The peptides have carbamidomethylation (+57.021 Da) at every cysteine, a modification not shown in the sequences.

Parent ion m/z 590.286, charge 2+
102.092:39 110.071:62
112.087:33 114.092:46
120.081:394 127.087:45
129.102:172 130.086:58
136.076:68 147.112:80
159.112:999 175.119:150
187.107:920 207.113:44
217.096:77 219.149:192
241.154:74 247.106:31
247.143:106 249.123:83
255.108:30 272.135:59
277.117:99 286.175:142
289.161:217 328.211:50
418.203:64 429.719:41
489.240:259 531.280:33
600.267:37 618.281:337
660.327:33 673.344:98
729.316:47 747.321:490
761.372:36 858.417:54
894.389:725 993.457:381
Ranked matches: {"SVVFEEAENR": "very strong"}
Modifications: none
Molecular formula: C50H78N14O19
Monoisotopic mass: 1178.5568 Da
Bonds covered: 8 of 9
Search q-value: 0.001
Source protein: ornithine carbamoyltransferase (DASC09_028150, A0AAV5QLS8)
Location: 306-315
Cleavage: one end was not made by the enzyme
Fragment ions: 112.087 imm(R-NH3); 120.081 imm(F); 159.112 a2; 175.119 y1; 187.107 b2; 219.149 VF-CO internal; 247.143 VF internal; 249.123 FE-CO internal; 272.135 y2-NH3; 277.117 FE internal; 286.175 b3; 289.161 y2; 418.203 y3; 489.240 y4; 600.267 y5-H2O; 618.281 y5; 729.316 y6-H2O; 747.321 y6; 894.389 y7; 993.457 y8

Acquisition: This sample is of Saccharomycopsis capsularis origin. Sample details: strain: NRRL Y-17639; genotype: tRNA-Leu(CAG) deletion; material: cells; treatment: sporulation condition; medium: YM agar; time: 24 days at 25 °C. Digestion: trypsin. Acquisition was done on Q Exactive. Fragments with a clear isotope pattern were recalculated as singly charged ions.